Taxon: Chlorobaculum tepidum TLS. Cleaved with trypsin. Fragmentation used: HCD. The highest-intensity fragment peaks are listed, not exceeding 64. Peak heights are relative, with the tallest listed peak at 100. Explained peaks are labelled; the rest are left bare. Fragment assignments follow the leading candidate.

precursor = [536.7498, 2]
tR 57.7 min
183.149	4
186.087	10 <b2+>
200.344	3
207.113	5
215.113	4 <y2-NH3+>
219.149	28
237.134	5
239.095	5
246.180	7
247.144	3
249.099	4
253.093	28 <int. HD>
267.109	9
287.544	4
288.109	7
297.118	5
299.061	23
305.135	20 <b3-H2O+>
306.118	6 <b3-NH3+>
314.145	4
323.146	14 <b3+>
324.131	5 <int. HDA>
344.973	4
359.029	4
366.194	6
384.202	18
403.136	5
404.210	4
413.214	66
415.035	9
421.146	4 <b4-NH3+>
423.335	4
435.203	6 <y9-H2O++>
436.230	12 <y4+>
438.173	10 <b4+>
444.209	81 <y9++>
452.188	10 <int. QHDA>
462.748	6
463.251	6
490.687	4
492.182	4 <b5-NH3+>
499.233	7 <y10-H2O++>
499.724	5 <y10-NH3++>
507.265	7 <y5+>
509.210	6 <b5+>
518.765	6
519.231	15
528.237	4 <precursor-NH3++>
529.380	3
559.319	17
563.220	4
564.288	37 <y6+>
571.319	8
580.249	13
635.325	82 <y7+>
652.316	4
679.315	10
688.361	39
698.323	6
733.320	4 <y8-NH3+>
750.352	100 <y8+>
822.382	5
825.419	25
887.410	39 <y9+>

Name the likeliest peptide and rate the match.
GQHDAGAGFGR
Conf.: 99%